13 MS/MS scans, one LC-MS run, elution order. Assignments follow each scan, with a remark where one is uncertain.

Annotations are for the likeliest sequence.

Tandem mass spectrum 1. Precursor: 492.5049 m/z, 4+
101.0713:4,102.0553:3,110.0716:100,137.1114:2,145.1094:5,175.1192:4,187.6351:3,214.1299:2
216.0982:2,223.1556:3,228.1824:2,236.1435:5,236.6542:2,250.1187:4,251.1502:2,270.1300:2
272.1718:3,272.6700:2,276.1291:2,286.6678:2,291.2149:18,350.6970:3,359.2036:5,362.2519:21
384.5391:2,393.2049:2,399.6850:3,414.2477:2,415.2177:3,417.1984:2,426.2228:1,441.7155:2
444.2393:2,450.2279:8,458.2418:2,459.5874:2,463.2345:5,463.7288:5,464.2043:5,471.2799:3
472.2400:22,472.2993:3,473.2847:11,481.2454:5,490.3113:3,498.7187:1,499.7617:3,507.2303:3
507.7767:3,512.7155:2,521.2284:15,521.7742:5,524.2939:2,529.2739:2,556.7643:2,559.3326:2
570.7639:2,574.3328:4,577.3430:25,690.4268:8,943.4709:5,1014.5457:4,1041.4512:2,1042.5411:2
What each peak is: imm(H) = 110.07 | y(4) = 577.34 | b(7)-H3PO4++ = 472.24 | y(2) = 362.25 | y(1) = 291.21 | b(7)++ = 521.23 | y(3)-NH3 = 473.28 | y(5) = 690.43 | b(8)-H3PO4++ = 521.77 | whole tag = 145.11 | b(7)-H3PO4 = 943.47 | b(6)++ = 464.20 | b(3)-H3PO4++ = 236.14 | imm(Q) = 101.07 | b(5)++ = 399.69 | y(3) = 490.31 | b(6)-H3PO4++ = 415.22 | internal HL-CO = 223.16 | y(3)-H2O = 472.30 | b(5)-H3PO4++ = 350.70 | imm(E) = 102.06 | b(3)-H3PO4 = 471.28 | b(7)-NH3++ = 512.72 | internal HL = 251.15 | y(6)++ = 414.25 | b(4)-H3PO4++ = 286.67 | internal SQ = 216.10 | b(7) = 1041.45 | b(8)-H3PO4 = 1042.54 | y(4)-H2O = 559.33 | b(3)-H2O++ = 276.13 | b(8)++ = 570.76
First choice: (itraq4)-RTS(ph)TQENVHLSQAK(itraq4)
Conf.: likely, 70%
Could also be: (itraq4)-RT(ph)STQENVHLSQAK(itraq4) - long shot, 25%
The doubt is over which residue is modified.
From protein: Membrane-bound glycerophospholipid O-acyltransferase 2 (Mboat2, Q8R3I2) | Species: Mus musculus | Neutral mass: 1965.990 Da

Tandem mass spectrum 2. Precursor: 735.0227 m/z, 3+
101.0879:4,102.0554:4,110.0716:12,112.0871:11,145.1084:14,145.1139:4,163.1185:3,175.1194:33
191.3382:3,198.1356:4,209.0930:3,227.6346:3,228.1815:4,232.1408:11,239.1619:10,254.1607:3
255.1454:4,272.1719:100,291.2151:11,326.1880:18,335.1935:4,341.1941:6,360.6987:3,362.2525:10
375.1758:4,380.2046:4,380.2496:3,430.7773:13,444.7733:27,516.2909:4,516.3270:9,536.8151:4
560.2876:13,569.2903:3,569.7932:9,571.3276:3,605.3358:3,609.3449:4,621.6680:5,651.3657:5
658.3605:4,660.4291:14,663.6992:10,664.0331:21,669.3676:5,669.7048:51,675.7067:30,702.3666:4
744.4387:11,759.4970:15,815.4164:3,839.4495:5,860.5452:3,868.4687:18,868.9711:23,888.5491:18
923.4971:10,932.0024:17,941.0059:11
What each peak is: y(2) = 272.17 | y(1) = 175.12 | b(6)++ = 444.77 | y(6)-H3PO4++ = 326.19 | b(5) = 759.50 | b(4) = 660.43 | whole tag = 145.11 | b(1) = 232.14 | imm(R-NH3) = 112.09 | y(3)-H3PO4 = 341.19 | y(6)-H3PO4 = 651.37 | p-H3PO4+++ = 702.37 | b(8)++ = 536.82 | imm(E) = 102.06 | y(6)++ = 375.18 | y(2)-NH3 = 255.15 | b(5)++ = 380.25 | y(2)-H2O = 254.16 | b(9)-H2O++ = 571.33
First choice: (itraq4)-SVGK(itraq4)VEPSSQS(ph)PGRS(ph)PR
Conf.: toss-up, 60%
Could also be: (itraq4)-SVGK(itraq4)VEPSS(ph)QSPGRS(ph)PR - long shot, 30%; (itraq4)-SVGK(itraq4)VEPS(ph)SQSPGRS(ph)PR - long shot, 5%
The doubt is over which residue is modified.
From protein: ELKS/Rab6-interacting/CAST family member 1 (Erc1, Q99MI1) | Species: Mus musculus | Neutral mass: 2202.046 Da

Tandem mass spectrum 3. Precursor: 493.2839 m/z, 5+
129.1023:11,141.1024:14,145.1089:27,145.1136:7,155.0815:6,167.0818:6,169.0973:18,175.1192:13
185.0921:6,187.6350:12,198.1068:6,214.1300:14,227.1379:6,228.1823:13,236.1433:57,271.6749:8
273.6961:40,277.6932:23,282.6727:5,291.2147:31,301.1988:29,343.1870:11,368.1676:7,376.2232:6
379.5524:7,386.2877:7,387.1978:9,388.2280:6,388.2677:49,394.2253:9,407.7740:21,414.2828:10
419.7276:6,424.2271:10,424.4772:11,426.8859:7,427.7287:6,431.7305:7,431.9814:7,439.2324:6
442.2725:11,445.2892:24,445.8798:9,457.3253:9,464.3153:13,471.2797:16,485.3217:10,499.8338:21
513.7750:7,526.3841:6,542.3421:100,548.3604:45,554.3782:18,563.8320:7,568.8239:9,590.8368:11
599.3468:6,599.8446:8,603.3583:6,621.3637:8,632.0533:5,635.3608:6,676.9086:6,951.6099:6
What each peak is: y(4) = 542.34 | b(3)-H3PO4++ = 236.14 | y(2) = 388.27 | y(8)++ = 548.36 | y(1) = 291.21 | whole tag = 145.11 | y(3) = 445.29 | y(5)++ = 407.77 | y(7)++ = 499.83 | internal AP = 169.10 | internal PALK(itraq4) = 554.38 | b(3)-H3PO4 = 471.28 | internal AP-CO = 141.10 | y(6)++ = 464.32 | internal ALK(itraq4) = 457.33 | b(9)-H3PO4++ = 599.84 | y(4)++ = 271.67 | b(5)-H2O++ = 368.17 | internal LK(itraq4) = 386.29 | internal PG = 155.08 | internal PS = 185.09 | b(10)-H3PO4++ = 635.36 | internal PS-H2O = 167.08 | y(15)+++ = 632.05
First choice: (itraq4)-RTS(ph)PSK(itraq4)PSSAPALK(itraq4)PGPK(itraq4)
Conf.: very likely, 90%
Could also be: (itraq4)-RT(ph)SPSK(itraq4)PSSAPALK(itraq4)PGPK(itraq4) - long shot, 5%
The doubt is over which residue is modified.
Intensity explained: 57% | From protein: Microtubule-associated protein 4 (Map4, P27546) | Species: Mus musculus | Neutral mass: 2461.383 Da | Stretches of unproven order: R1-S3, P4-A10

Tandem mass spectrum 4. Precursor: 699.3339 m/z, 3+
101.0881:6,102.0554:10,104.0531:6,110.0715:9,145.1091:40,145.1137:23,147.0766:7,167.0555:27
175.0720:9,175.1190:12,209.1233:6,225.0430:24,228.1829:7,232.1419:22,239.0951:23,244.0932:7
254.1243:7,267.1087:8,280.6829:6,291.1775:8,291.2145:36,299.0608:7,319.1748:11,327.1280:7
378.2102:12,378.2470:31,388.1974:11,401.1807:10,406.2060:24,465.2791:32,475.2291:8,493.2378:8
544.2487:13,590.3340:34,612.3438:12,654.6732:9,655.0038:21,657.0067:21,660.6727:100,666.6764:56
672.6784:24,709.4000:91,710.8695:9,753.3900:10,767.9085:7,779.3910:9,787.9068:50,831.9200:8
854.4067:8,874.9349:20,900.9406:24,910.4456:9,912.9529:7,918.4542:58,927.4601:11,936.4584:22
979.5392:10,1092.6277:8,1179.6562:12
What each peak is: y(5) = 709.40 | p-H3PO4+++ = 666.68 | whole tag = 145.11 | y(1) = 291.21 | y(9)++ = 590.33 | y(3) = 465.28 | y(2) = 378.25 | b(3) = 406.21 | b(1) = 232.14 | y(9) = 1179.66 | y(4) = 612.34 | a(3) = 378.21 | b(2) = 319.17 | b(3)-H2O = 388.20 | y(7) = 979.54 | y(12)-H3PO4++ = 753.39 | imm(E) = 102.06 | b(4) = 493.24 | y(8) = 1092.63 | b(4)-H2O = 475.23 | a(2) = 291.18 | b(15)-H3PO4++ = 854.41
First choice: (itraq4)-SSSSS(ph)QESLNRPFSSK(itraq4)
Conf.: very likely, 95%
Intensity explained: 44% | From protein: CLIP-associating protein 2 (Clasp2, Q8BRT1) | Species: Mus musculus | Neutral mass: 2094.980 Da | Stretches of unproven order: S5-E7, N10-R11

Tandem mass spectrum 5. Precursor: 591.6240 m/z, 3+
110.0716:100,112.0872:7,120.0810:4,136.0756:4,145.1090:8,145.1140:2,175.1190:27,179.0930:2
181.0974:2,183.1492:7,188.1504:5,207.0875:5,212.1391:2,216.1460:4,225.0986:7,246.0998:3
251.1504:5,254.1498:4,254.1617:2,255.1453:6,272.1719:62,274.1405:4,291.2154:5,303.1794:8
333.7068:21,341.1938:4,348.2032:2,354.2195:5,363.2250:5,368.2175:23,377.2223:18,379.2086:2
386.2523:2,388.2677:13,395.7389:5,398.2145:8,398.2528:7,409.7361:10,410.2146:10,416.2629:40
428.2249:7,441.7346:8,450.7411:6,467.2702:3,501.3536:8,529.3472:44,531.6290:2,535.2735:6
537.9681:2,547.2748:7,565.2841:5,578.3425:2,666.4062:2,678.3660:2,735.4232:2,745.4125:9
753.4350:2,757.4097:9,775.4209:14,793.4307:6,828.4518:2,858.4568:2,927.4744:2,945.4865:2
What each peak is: imm(H) = 110.07 | y(2) = 272.17 | b(4) = 529.35 | b(3) = 416.26 | y(1) = 175.12 | b(6)-H2O++ = 368.22 | b(5)++ = 333.71 | b(6)++ = 377.22 | y(7)-H3PO4 = 775.42 | a(3) = 388.27 | b(7)-H2O++ = 441.73 | a(4) = 501.35 | b(2) = 303.18 | whole tag = 145.11 | internal HS = 225.10 | imm(R-NH3) = 112.09 | y(4)-H3PO4 = 428.22 | b(3)-H2O = 398.25 | b(7)++ = 450.74 | y(2)-NH3 = 255.15 | y(5)-H3PO4 = 565.28 | internal HS-H2O = 207.09 | a(1) = 188.15 | internal LH = 251.15 | b(1) = 216.15 | y(3)-H3PO4 = 341.19 | b(5) = 666.41 | b(6)-H2O = 735.42 | internal PLH = 348.20 | b(6) = 753.44 | y(2)-H2O = 254.16 | y(6)-H3PO4 = 678.37
First choice: (itraq4)-ASLLHSM(ox)PLHSS(ph)PR
Conf.: near certain, 98%
Intensity explained: 77% | From protein: CLIP-associating protein 2 (Clasp2, Q8BRT1) | Species: Mus musculus | Neutral mass: 1771.850 Da | Stretches of unproven order: P8-S12

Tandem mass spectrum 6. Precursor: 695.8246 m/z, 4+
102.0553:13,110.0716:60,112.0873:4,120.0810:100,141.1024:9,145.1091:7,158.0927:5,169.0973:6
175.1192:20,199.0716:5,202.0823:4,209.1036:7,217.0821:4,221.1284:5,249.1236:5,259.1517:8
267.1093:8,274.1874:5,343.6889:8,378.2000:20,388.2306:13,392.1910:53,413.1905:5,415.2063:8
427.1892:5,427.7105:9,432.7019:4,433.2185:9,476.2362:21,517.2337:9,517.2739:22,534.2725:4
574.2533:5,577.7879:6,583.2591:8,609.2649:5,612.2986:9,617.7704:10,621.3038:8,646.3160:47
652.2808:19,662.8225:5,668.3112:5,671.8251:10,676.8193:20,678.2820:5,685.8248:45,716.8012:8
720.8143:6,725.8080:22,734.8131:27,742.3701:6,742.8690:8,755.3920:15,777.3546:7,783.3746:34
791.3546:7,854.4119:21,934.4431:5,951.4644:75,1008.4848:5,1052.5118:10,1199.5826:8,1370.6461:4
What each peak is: imm(F) = 120.08 | y(8) = 951.46 | imm(H) = 110.07 | y(6)++ = 392.19 | y(5) = 646.32 | b(12)-H3PO4++ = 685.82 | y(6) = 783.37 | b(12)++ = 734.81 | b(12)-H2O++ = 725.81 | y(4) = 517.27 | y(8)++ = 476.24 | y(7) = 854.41 | b(6)-H3PO4++ = 378.20 | y(1) = 175.12 | b(6)-H3PO4 = 755.39 | y(3) = 388.23 | imm(E) = 102.06 | b(10)-H2O++ = 617.77 | y(9) = 1052.51 | internal PA-CO = 141.10 | y(7)++ = 427.71 | b(3) = 433.22 | b(8)-H2O++ = 517.23 | b(13)-H3PO4++ isotope = 742.87 | b(11)-H3PO4++ = 621.30 | b(5)++ = 343.69 | y(10) = 1199.58 | b(1) = 259.15 | b(3)-H2O = 415.21 | b(9)++ = 583.26 | internal HE = 267.11 | whole tag = 145.11 | b(13)++ = 791.35 | internal AH = 209.10 | b(13)-H3PO4++ = 742.37 | internal PA = 169.10 | b(10)-H3PO4++ = 577.79 | internal FT-CO = 221.13 | y(8)-NH3 = 934.44 | internal FT = 249.12 | y(1)-NH3 = 158.09 | b(9)-H2O++ = 574.25 | internal PAHEEN = 678.28 | y(2) = 274.19 | internal SE-H2O = 199.07 | b(6)++ = 427.19 | internal NS = 202.08 | imm(R-NH3) = 112.09 | b(9)-H3PO4++ = 534.27 | b(12)-H3PO4 = 1370.65 | internal SE = 217.08
First choice: (itraq4)-NSSPRS(ph)PTNSSEIFTPAHEENVR
Conf.: very likely, 95%
Intensity explained: 88% | From protein: Mapk-regulated corepressor-interacting protein 1 (Mcrip1, Q3UGS4) | Species: Mus musculus | Neutral mass: 2779.269 Da | Stretches of unproven order: P4-R5, P7-N9, S10-E12

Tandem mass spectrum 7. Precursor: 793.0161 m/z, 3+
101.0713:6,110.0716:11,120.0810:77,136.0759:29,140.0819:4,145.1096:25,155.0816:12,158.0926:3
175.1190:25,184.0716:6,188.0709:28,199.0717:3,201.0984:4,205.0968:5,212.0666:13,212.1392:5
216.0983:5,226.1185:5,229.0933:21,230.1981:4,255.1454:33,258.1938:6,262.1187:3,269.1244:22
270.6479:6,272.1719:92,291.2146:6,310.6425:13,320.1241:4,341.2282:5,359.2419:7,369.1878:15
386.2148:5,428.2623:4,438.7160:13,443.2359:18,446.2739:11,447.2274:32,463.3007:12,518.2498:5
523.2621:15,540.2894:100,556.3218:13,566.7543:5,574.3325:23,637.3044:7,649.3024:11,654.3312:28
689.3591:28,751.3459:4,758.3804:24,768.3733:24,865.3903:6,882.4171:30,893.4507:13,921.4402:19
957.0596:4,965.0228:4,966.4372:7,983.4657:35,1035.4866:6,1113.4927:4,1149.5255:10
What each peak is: y(5) = 540.29 | y(2) = 272.17 | imm(F) = 120.08 | y(9) = 983.47 | y(2)-NH3 = 255.15 | y(8) = 882.42 | imm(Y) = 136.08 | b(5) = 689.36 | y(6) = 654.33 | whole tag = 145.11 | y(1) = 175.12 | y(7) = 768.37 | b(6)-H3PO4 = 758.38 | b(4) = 574.33 | internal NPG = 269.12 | internal NN = 229.09 | b(7)-H3PO4 = 921.44 | y(4) = 443.24 | y(3)-NH3 = 369.19 | y(5)-NH3 = 523.26 | b(4)-H2O = 556.32 | internal PG = 155.08 | b(3) = 446.27 | b(9)-H3PO4 = 1149.53 | b(2) = 359.24 | y(9)-NH3 = 966.44 | y(6)-NH3 = 637.30 | b(8)-H3PO4 = 1035.49 | b(1) = 258.19 | y(8)-NH3 = 865.39 | y(5)++ = 270.65 | imm(Q) = 101.07 | internal SQ = 216.10 | y(3) = 386.21 | b(2)-H2O = 341.23 | internal NN-CO = 201.10 | b(3)-H2O = 428.26 | a(1) = 230.20 | y(7)-NH3 = 751.35 | internal NF = 262.12 | y(1)-NH3 = 158.09
First choice: (itraq4)-LTSQDS(ph)YNNFTNNNPGNPR
Conf.: near certain, 99%
Intensity explained: 80% | From protein: BCAS3 microtubule associated cell migration factor (Bcas3, Q8CCN5) | Species: Mus musculus | Neutral mass: 2376.026 Da | Stretches of unproven order: S6-F10

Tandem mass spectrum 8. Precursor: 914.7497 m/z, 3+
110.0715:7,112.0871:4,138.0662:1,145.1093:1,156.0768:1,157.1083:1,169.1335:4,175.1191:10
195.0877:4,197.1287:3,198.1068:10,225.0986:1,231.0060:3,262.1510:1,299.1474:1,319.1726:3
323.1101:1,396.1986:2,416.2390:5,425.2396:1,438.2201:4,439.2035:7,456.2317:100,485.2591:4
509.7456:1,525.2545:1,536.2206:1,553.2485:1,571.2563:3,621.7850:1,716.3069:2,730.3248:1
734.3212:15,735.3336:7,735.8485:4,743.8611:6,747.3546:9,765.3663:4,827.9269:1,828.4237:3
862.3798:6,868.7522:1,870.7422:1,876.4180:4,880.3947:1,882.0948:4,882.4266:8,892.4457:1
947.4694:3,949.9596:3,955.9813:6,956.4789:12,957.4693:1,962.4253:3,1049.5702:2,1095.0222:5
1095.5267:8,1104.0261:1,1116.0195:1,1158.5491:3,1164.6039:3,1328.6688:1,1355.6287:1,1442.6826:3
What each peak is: y(4) = 456.23 | y(6) = 734.32 | b(16)-H3PO4++ isotope = 956.48 | y(1) = 175.12 | b(5)-H3PO4 = 747.35 | b(18)-H3PO4++ isotope = 1095.53 | p-H3PO4+++ isotope = 882.43 | imm(H) = 110.07 | y(4)-NH3 = 439.20 | b(16)-H3PO4++ = 955.98 | b(6)-H3PO4 = 862.38 | b(12)-H3PO4++ = 743.86 | b(2) = 416.24 | b(18)-H3PO4++ = 1095.02 | y(4)-H2O = 438.22 | p-H3PO4+++ = 882.09 | imm(R-NH3) = 112.09 | b(3)-H3PO4 = 485.26 | internal HG = 195.09 | internal PV-CO = 169.13 | y(3) = 319.17 | internal PV = 197.13 | y(10) = 1158.55 | y(5) = 571.26 | y(8) = 962.43 | y(6)-H2O = 716.31 | y(1)-H2O = 157.11 | whole tag = 145.11 | y(5)-H2O = 553.25 | internal PVLD = 425.24 | b(7)-H3PO4++ = 509.75 | y(2) = 262.15
First choice: (itraq4)-RDS(ph)FDDRGPSLNPVLDYDHGSR
Conf.: likely, 75%
Could also be: (itraq4)-RDSFDDRGPS(ph)LNPVLDYDHGSR - long shot, 20%
The doubt is over which residue is modified.
Neutral mass: 2741.227 Da

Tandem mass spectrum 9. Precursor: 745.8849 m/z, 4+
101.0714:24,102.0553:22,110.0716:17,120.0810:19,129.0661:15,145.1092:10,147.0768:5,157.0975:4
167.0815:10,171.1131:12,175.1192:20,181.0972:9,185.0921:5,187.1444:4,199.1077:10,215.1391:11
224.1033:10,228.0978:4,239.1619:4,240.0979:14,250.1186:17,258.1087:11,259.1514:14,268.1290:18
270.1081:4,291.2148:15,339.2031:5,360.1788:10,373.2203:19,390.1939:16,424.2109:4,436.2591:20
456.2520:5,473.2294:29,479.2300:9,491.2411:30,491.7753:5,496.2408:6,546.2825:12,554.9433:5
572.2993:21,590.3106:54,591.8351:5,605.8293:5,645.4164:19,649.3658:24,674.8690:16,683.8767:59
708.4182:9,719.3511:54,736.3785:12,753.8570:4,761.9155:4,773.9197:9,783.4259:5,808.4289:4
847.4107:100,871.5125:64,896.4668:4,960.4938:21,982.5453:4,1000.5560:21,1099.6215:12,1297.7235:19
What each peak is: b(6) = 847.41 | y(6) = 871.51 | y(11)-H3PO4++ = 683.88 | b(5) = 719.35 | b(4) = 590.31 | b(3) = 491.24 | b(3)-H2O = 473.23 | y(10)++ = 649.37 | imm(Q) = 101.07 | imm(E) = 102.06 | y(7) = 1000.56 | b(4)-H2O = 572.30 | b(7) = 960.49 | y(6)++ = 436.26 | y(1) = 175.12 | y(10) = 1297.72 | y(3) = 373.22 | y(4) = 645.42 | b(2) = 390.19 | b(1) = 259.15 | internal EQ-H2O = 240.10 | y(8) = 1099.62 | internal PT-CO = 171.11 | internal EQ = 258.11 | internal LT = 215.14 | internal PT = 199.11 | internal SP-H2O = 167.08 | whole tag = 145.11 | internal PT-H2O = 181.10 | internal SP = 185.09 | y(7)-H2O++ = 491.78 | y(13)+++ = 554.94 | y(9)-H2O++ = 591.84 | internal LT-CO = 187.14 | y(7)-H2O = 982.55 | internal SP-CO = 157.10
First choice: (itraq4)-NMTVEQLLTGSPTS(ph)PTVEPEK(itraq4)PTR
Conf.: likely, 80%
Could also be: (itraq4)-NMTVEQLLTGS(ph)PTSPTVEPEK(itraq4)PTR - long shot, 5%
The doubt is over which residue is modified.
From protein: (E3-independent) E2 ubiquitin-conjugating enzyme UBE2O (Ube2o, Q6ZPJ3) | Species: Mus musculus | Neutral mass: 2979.510 Da

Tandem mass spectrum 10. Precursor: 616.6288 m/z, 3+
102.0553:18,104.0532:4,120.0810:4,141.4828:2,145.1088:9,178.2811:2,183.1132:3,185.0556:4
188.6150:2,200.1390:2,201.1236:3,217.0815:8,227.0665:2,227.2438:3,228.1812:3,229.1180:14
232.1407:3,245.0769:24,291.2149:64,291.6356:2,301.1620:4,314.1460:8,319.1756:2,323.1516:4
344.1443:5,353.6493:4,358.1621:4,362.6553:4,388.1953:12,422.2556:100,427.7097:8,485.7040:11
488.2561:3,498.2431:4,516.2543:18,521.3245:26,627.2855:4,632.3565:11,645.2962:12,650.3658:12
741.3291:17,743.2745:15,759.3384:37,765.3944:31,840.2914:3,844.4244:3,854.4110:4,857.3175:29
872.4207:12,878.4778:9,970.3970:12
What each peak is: y(2) = 422.26 | y(1) = 291.21 | b(6)-H3PO4 = 759.34 | y(5) = 765.39 | b(6) = 857.32 | y(3) = 521.32 | internal DE = 245.08 | imm(E) = 102.06 | b(4)-H3PO4 = 516.25 | b(5) = 743.27 | internal LD = 229.12 | b(5)-H3PO4 = 645.30 | b(3)-H3PO4 = 388.20 | b(7) = 970.40 | y(4) = 650.37 | b(7)-H3PO4 = 872.42 | y(4)-H2O = 632.36 | y(6) = 878.48 | whole tag = 145.11 | internal DE-CO = 217.08 | internal DEV = 344.14 | b(2)-H2O = 301.16 | internal LDE = 358.16 | imm(M) = 104.05 | internal LD-CO = 201.12 | b(1) = 232.14 | b(6)-NH3 = 840.29 | internal DE-H2O = 227.07 | b(2) = 319.18
First choice: (itraq4)-SSS(ph)QENLLDEVMK(itraq4)
Conf.: very likely, 90%
Could also be: (itraq4)-SS(ph)SQENLLDEVMK(itraq4) - long shot, 10%
The doubt is over which residue is modified.
Intensity explained: 83% | From protein: Girdin (Ccdc88a, Q5SNZ0) | Species: Mus musculus | Neutral mass: 1846.865 Da | Stretches of unproven order: S3-E5

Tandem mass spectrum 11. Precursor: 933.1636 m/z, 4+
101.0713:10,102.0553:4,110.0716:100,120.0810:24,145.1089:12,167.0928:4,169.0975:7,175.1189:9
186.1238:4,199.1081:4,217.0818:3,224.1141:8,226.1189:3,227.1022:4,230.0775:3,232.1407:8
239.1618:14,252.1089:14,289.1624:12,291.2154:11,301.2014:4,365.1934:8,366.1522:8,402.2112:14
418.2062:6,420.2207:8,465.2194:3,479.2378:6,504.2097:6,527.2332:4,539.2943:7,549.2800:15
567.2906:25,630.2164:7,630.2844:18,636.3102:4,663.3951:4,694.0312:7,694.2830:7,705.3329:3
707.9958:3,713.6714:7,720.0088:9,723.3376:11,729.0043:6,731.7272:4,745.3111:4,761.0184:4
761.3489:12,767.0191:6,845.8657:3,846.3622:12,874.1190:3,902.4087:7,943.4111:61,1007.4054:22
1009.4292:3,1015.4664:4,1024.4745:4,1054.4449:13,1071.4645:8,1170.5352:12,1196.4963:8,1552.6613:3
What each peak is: imm(H) = 110.07 | y(8)-CH4SO = 943.41 | b(4) = 567.29 | imm(F) = 120.08 | y(8) = 1007.41 | y(5)-CH4SO = 630.28 | b(4)-H2O = 549.28 | b(3)-H2O = 402.21 | internal NH = 252.11 | y(7)-CH4SO = 846.36 | y(10)-CH4SO = 1170.54 | y(2) = 289.16 | whole tag = 145.11 | b(6)-H3PO4 = 723.34 | imm(Q) = 101.07 | y(1) = 175.12 | internal GGHN = 366.15 | b(3) = 420.22 | internal NHL = 365.19 | b(1) = 232.14 | internal NH-CO = 224.11 | y(9)-CH4SO = 1071.46 | y(5) = 694.28 | a(4) = 539.29 | y(8)++ = 504.21 | y(3) = 418.21 | imm(E) = 102.06 | internal PT = 199.11 | y(6)-CH4SO = 745.31 | b(5)-H2O = 636.31 | b(18)-H3PO4++ = 1024.47 | internal TD = 217.08 | internal DN = 230.08 | internal QP = 226.12
First choice: (itraq4)-SSTFSS(ph)FDNDIENHLIGGHNVVQPTDM(ox)EENR
Conf.: toss-up, 50%
Could also be: (itraq4)-SSTFS(ph)SFDNDIENHLIGGHNVVQPTDM(ox)EENR - toss-up, 40%
The doubt is over which residue is modified.
From protein: TBC1 domain family member 1 (Tbc1d1, Q60949) | Species: Mus musculus | Neutral mass: 3728.625 Da

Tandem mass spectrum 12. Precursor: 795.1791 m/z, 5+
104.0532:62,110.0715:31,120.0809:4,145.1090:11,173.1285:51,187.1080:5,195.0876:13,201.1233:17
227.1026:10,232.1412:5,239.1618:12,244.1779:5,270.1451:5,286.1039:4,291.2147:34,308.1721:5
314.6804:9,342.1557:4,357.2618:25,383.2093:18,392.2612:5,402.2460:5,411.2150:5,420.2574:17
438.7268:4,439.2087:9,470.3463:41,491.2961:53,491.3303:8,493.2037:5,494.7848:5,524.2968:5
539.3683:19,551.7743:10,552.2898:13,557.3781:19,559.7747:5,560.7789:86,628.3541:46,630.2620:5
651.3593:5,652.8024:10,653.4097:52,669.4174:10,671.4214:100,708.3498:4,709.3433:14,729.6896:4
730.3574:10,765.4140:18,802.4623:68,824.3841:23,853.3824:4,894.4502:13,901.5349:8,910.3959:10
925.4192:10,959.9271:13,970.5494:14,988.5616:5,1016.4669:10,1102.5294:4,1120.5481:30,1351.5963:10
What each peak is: b(5) = 671.42 | y(8)++ = 560.78 | b(6) = 802.46 | imm(M) = 104.05 | y(3) = 491.30 | b(5)-H2O = 653.41 | internal LS-CO = 173.13 | y(4) = 628.35 | b(3) = 470.35 | y(1) = 291.21 | imm(H) = 110.07 | y(8) = 1120.55 | b(2) = 357.26 | b(4)-H2O = 539.37 | b(4) = 557.38 | y(5) = 765.41 | y(5)++ = 383.21 | y(2) = 420.26 | internal LS = 201.12 | y(11)-H3PO4++ = 709.34 | b(8)-H2O = 970.55 | internal GH = 195.09 | y(6) = 894.45 | y(16)-H3PO4++ = 959.93 | internal PFGHL = 552.29 | whole tag = 145.11 | internal EP = 227.10 | y(17)-H3PO4++ = 1016.47 | y(8)-H2O++ = 551.77 | y(15)-H3PO4++ = 910.40 | y(10)-H3PO4++ = 652.80 | y(4)++ = 314.68 | internal PFGH = 439.21 | b(7) = 901.53 | internal PFGHLV = 651.36 | b(1) = 244.18 | y(2)-H2O = 402.25 | internal PEEH = 493.20 | internal GHL = 308.17 | internal VS = 187.11 | b(8) = 988.56 | internal PEEHH = 630.26 | y(6)-H2O++ = 438.73 | internal FGH = 342.16 | imm(F) = 120.08
First choice: (itraq4)-VILSNMVSISSEPFGHLVDDGDIS(ph)DPEEHHAEK(itraq4)
Conf.: near certain, 99%
Intensity explained: 88% | From protein: EARP and GARP complex-interacting protein 1 (Eipr1, Q8K0G5) | Species: Mus musculus | Neutral mass: 3970.859 Da | Stretches of unproven order: I9-D25, P26-E27

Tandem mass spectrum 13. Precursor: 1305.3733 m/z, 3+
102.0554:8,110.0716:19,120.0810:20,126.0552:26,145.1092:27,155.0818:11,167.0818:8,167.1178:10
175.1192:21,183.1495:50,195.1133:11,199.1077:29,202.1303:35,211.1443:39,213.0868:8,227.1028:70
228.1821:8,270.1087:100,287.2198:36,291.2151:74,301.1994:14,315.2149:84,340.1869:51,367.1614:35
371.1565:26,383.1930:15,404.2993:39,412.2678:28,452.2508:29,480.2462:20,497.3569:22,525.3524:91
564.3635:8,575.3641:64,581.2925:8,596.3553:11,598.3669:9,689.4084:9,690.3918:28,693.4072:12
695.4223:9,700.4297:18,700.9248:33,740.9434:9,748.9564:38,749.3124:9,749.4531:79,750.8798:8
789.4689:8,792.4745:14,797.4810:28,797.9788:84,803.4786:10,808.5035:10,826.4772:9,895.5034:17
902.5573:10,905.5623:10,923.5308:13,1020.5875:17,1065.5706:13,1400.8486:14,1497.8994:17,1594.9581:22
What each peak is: internal PGD = 270.11 | b(4) = 525.35 | b(2) = 315.21 | y(1) = 291.22 | y(4) = 575.36 | internal PEL = 340.19 | y(2) = 404.30 | y(11)++ = 748.96 | a(2) = 287.22 | internal PGDP = 367.16 | b(1) = 202.13 | y(12)++ = 797.48 | b(3) = 412.27 | whole tag = 145.11 | internal PTGD = 371.16 | a(4) = 497.36 | internal PGDPL = 480.25 | y(10)++ = 700.43 | b(8) = 895.50 | internal LPGD = 383.19 | internal PPPK(itraq4)EV = 792.47 | b(10)-H3PO4 = 1065.57 | internal PPPK(itraq4)E = 693.41 | internal PPK(itraq4)E = 596.36 | internal PPK(itraq4)EVI = 808.50 | y(14)++ = 902.56 | internal PPK(itraq4)EV = 695.42 | internal PK(itraq4)EV = 598.37 | y(5) = 689.41 | internal PLPTGD = 581.29 | imm(E) = 102.06 | internal PPPK(itraq4) = 564.36
First choice: (itraq4)-GIPLPTGDTS(ph)PEPELLPGDPLPPPK(itraq4)EVINGNIK(itraq4)
Conf.: likely, 70%
Could also be: (itraq4)-GIPLPTGDT(ph)SPEPELLPGDPLPPPK(itraq4)EVINGNIK(itraq4) - long shot, 20%
The doubt is over which residue is modified.
From protein: Eukaryotic translation initiation factor 3 subunit G (Eif3g, Q9Z1D1) | Species: Mus musculus | Neutral mass: 3913.098 Da

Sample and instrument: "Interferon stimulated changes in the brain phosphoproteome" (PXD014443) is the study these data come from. The specimen is from Mus musculus. Sample details: material: primary astrocytes; extract: singly phosphorylated peptides; fraction: 2. The enzyme used for digestion was trypsin. MS/MS acquired on Q Exactive.